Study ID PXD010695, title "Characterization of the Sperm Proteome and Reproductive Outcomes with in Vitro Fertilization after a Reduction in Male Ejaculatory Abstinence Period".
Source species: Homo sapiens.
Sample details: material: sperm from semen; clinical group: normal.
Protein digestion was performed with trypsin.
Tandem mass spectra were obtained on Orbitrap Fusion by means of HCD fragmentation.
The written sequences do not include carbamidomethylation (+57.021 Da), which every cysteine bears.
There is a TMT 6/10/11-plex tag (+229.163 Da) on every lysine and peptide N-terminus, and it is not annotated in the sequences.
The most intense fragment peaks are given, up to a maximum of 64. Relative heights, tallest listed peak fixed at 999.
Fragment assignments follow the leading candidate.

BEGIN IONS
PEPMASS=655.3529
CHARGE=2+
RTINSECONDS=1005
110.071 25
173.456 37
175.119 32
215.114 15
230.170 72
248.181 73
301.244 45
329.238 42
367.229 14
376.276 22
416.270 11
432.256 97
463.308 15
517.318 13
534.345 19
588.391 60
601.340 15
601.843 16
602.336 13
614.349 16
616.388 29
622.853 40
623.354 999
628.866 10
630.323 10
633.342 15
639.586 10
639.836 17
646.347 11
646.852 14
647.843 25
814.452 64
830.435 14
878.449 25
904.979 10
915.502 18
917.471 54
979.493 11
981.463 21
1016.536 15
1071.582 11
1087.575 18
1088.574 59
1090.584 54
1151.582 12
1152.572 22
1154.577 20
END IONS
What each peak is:
* 175.119 = y1
* 215.114 = y2-NH3
* 230.170 = whole tag
* 301.244 = a1
* 329.238 = b1
* 416.270 = b2
* 432.256 = y4
* 517.318 = b3
* 588.391 = a4
* 616.388 = b4
* 623.354 = prec-CH4SO(2+)
* 630.323 = y6-CH4SO
* 646.347 = prec-H2O(2+)
* 646.852 = prec-H2O(2+) isotope
* 814.452 = b6-CH4SO
* 830.435 = y8-CH4SO
* 878.449 = b6
* 915.502 = b7-CH4SO
* 917.471 = y9-CH4SO
* 979.493 = b7
* 981.463 = y9
* 1071.582 = b9-CH4SO
Best match: VSTVM(ox)DTVGR
Reliability: 99%
Next best: none
Modified residues: oxidation on M5
Molecular formula: C51[13C]4H97N14[15N]O19S
Monoisotopic mass: 1308.6910 Da
Precursor mass error: +0.2 ppm
Matched intensity: 74%
Source protein: Complex I assembly factor ACAD9, mitochondrial (ACAD9, Q9H845)
Taxon: Homo sapiens
Residues the ladder does not order: M5-D6, V8-G9